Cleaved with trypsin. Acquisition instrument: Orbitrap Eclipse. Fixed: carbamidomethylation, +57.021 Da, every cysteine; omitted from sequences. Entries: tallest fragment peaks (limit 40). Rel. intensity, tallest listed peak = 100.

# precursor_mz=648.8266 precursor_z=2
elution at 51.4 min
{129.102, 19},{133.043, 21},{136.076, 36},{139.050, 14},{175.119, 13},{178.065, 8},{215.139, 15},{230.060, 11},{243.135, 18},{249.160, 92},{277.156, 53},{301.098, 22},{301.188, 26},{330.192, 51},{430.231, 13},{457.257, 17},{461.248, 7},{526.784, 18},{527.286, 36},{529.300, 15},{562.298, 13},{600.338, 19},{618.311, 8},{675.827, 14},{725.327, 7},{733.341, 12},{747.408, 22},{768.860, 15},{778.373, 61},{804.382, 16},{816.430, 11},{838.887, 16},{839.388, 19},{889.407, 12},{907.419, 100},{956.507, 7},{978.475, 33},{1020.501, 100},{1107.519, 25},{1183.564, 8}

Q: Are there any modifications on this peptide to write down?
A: No reportable modification.

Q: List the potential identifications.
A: LYLEESTTNAR
Confidence: 99%

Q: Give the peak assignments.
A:
136.076 → Imm-Y
175.119 → y1
215.139 → internal LE-CO
243.135 → internal LE
249.160 → a2
277.156 → b2
461.248 → y4
562.298 → y5
778.373 → y7
889.407 → y8-H2O
907.419 → y8
1020.501 → y9
1183.564 → y10